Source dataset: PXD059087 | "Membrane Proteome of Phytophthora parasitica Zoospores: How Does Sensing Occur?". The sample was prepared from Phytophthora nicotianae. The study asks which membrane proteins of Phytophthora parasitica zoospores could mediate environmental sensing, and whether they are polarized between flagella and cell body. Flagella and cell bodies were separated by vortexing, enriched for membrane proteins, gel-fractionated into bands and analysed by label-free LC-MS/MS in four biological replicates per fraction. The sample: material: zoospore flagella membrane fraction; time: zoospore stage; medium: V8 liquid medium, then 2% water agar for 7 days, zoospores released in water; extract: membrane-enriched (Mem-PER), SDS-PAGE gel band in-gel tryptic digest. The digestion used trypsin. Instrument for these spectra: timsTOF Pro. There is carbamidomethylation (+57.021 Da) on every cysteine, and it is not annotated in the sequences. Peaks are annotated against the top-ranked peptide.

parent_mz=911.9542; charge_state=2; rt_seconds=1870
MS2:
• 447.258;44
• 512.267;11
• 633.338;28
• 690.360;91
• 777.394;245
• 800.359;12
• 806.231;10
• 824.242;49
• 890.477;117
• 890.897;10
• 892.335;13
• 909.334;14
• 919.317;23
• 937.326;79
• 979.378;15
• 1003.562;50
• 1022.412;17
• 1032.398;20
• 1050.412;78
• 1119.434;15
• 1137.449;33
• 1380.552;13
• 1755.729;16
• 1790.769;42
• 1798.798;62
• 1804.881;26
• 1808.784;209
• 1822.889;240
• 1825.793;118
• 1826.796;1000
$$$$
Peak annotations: parent (1822.889), b5 (512.267)
What it could be: {"TPEIASYDFNGVVDPAK": "60%", "anything else": "40%"}
Neutral mass: 1821.894 Da